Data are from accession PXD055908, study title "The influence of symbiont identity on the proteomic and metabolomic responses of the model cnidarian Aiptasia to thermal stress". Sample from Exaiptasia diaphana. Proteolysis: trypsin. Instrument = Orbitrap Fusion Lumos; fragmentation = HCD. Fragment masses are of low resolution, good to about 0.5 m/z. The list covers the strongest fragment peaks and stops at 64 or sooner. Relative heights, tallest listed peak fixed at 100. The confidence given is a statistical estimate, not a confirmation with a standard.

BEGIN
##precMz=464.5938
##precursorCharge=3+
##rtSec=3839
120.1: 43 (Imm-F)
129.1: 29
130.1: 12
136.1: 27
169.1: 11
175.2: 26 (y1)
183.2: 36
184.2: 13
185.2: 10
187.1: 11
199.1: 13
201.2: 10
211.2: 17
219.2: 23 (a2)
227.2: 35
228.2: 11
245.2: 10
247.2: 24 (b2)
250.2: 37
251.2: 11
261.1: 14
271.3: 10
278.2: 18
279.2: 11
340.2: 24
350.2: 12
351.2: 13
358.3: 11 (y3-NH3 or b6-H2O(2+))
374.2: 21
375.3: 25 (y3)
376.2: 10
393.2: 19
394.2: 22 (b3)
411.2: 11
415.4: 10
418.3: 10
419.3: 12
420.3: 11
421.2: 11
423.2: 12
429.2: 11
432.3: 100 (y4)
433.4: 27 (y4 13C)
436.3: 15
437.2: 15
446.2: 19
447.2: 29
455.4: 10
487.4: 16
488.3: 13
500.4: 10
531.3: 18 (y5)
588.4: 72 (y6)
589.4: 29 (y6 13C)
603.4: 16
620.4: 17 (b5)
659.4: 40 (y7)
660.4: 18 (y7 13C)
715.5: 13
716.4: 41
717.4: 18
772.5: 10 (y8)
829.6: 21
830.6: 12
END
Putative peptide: VFFPEIAGVGSLR - 0.99
Modifications: none | Monoisotopic mass: 1390.7609 Da | Explained intensity: 39% | Protein match: Uncharacterized protein (A0A913X4C4) | Position in protein: 549-561 | Species: Exaiptasia diaphana | Measured neutral mass: 1390.760 Da | Order not shown by the fragments: V1-F2, P4-E5, S11-L12